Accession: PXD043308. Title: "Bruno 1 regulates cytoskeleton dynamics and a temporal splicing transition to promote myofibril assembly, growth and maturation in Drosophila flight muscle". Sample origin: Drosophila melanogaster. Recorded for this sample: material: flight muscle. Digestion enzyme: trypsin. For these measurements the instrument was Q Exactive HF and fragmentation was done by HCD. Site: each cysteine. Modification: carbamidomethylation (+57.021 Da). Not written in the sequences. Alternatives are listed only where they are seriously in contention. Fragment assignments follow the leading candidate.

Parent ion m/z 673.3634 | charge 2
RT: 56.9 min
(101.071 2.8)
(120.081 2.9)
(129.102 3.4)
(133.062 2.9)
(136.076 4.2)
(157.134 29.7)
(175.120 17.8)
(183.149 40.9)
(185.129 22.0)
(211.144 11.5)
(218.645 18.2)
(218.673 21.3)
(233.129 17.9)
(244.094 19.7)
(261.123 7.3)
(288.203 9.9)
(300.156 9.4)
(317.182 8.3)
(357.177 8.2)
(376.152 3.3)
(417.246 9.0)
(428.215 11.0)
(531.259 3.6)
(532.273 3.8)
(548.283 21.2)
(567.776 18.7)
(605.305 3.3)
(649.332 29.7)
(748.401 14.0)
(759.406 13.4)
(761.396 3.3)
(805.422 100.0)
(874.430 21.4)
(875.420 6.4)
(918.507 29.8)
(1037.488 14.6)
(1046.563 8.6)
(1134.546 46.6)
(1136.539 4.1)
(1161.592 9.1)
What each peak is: y1 +R = 175.120, y4 +PFE = 548.283, y5 +T = 649.332, y6 +V = 748.401, y7 +G = 805.422, y8 +L = 918.507, y9 +Q = 1046.563, y10 +D = 1161.592, b2 +AL = 185.129, b3 +D = 300.156, b4 +Q = 428.215, y4-NH3 = 531.259, a2 = 157.134, internal-DQ = 244.094, internal-LDQ = 357.177, immonium Q = 101.071, immonium F = 120.081
Best hit: ALDQLGVTPFER
Chance of being right: 90%
Modifications: none
Molecular formula: C60H96N16O19
Cleavages seen: 8 of 11
Source protein: RH47216p (CG10220, A1Z9W2)
Location: 76-87